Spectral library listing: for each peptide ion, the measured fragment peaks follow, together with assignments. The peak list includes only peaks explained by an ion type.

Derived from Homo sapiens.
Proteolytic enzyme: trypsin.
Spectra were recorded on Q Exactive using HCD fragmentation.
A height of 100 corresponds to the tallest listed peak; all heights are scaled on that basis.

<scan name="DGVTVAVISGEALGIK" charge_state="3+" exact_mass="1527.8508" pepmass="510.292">
<mzs>129.102 130.086 145.060 147.113 240.133 258.145 260.198 272.124 272.159 284.197 317.218 345.140 355.158 373.175 501.337 525.268 543.276 687.405 774.430 887.508</mzs>
<intensities>73 51 16 97 14 13 19 25 31 14 48 30 18 26 21 26 32 29 100 23</intensities>
<ann>"y(1)-H2O" "y(1)-NH3" "a(2)" "y(1)" "int GVT-H2O" "int GVT" "y(2)" "b(3)" "int TVA" "int AVI" "y(3)" "int SGEA" "b(4)-H2O" "b(4)" "y(5)" "b(6)-H2O" "b(6)" "y(7)" "y(8)" "y(9)"</ann>
</scan>
How sure: firm, 99%

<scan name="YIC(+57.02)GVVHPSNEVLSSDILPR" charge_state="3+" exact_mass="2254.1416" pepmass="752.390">
<mzs>173.128 175.119 183.113 201.123 211.144 218.059 235.118 249.160 255.145 272.171 277.155 317.126 393.223 437.185 498.339 613.363 700.403 773.399 782.400 787.430 900.516 990.004 990.501 999.580 1426.752 1563.803</mzs>
<intensities>7 30 6 19 6 6 8 100 10 14 15 21 7 7 31 7 11 10 7 41 29 10 14 9 63 7</intensities>
<ann>"int LS-CO" "y(1)" "int LS-H2O" "int LS" "int LP" "int C(+57.02)G" "int HP" "a(2)" "y(2)-NH3" "y(2)" "b(2)" "int C(+57.02)GV" "int GVVH" "b(3)" "y(4)" "y(5)" "y(6)" "y(14)-H2O^2+" "y(14)^2+" "y(7)" "y(8)" "y(18)^2+" "y(18)^2+ iso1" "y(9)" "y(13)" "y(14)"</ann>
</scan>
How sure: firm, 99%

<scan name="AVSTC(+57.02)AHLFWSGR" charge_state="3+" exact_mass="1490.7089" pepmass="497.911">
<mzs>110.072 112.087 120.081 133.043 143.118 158.092 159.091 161.092 169.097 171.112 175.119 187.107 189.087 209.103 223.155 251.150 319.173 322.188 451.736 505.249 652.320 661.307 765.403 902.465 973.500 1133.524</mzs>
<intensities>40 5 96 22 100 7 5 7 6 29 47 49 11 6 6 10 11 8 10 15 45 7 38 22 10 8</intensities>
<ann>"Imm-H" "Imm-R-NH3" "Imm-F" "Imm-C(cam)" "a(2)" "y(1)-NH3" "Imm-W" "int ST-CO" "int VS-H2O" "b(2)" "y(1)" "int VS" "int ST" "int AH" "int HL-CO" "int HL" "y(3)" "int AHL" "y(7)^2+" "y(4)" "y(5)" "y(11)^2+" "y(6)" "y(7)" "y(8)" "y(9)"</ann>
</scan>
How sure: firm, 99%

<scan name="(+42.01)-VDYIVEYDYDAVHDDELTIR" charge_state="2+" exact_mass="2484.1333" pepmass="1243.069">
<mzs>175.119 251.103 257.112 279.097 392.181 420.177 502.333 533.263 631.375 632.327 723.840 746.405 998.489 1097.571 1168.598 1283.606 1446.691 1561.706 1724.776 1853.810 1952.898 1953.898</mzs>
<intensities>29 11 20 8 42 100 7 58 25 9 8 13 39 8 40 10 23 31 35 26 21 29</intensities>
<ann>"y(1)" "int DY-CO" "b(2)" "int DY" "a(3)" "b(3)" "y(4)" "b(4)" "y(5)" "b(5)" "y(12)^2+" "y(6)" "y(8)" "y(9)" "y(10)" "y(11)" "y(12)" "y(13)" "y(14)" "y(15)" "y(16)" "y(16) iso1"</ann>
</scan>
How sure: good, 90%